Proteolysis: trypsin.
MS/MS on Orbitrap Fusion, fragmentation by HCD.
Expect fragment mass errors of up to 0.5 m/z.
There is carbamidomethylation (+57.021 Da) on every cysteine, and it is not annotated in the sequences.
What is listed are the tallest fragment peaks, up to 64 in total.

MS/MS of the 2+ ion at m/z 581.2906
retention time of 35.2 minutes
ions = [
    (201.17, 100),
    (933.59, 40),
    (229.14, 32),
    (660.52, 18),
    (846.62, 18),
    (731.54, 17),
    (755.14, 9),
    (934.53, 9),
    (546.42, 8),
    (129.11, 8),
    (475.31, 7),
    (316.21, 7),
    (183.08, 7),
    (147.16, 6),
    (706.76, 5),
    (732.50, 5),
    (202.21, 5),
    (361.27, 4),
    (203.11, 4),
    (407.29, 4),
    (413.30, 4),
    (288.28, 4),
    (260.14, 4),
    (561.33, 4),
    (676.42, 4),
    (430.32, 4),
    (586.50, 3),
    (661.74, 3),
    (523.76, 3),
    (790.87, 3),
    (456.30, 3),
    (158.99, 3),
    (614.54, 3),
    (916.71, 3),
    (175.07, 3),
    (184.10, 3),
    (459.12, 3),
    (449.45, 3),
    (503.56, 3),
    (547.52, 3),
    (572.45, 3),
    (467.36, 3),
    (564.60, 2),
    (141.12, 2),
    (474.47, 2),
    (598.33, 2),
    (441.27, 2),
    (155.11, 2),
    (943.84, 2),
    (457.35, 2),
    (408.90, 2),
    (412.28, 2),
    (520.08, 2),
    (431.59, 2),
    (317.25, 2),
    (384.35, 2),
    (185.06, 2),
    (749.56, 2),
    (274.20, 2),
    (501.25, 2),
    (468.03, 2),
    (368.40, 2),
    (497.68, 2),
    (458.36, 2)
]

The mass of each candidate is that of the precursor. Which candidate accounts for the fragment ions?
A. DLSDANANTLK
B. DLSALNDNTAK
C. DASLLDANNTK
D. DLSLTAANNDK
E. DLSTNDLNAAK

A; DLSDANANTLK. b and y ions matched to peaks: 14 for A, 9 for B, 4 for C, 8 for D and 7 for E.

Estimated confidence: 0.99
Peak identities: 147.16 = y1, 201.17 = a2, 229.14 = b2, 288.28 = a3, 316.21 = b3, 361.27 = y3, 413.30 = b4-H2O, 475.31 = y4, 546.42 = y5, 547.52 = y5 13C, 598.33 = b6-H2O, 660.52 = y6, 731.54 = y7, 732.50 = y7 13C, 846.62 = y8, 933.59 = y9, 934.53 = y9 13C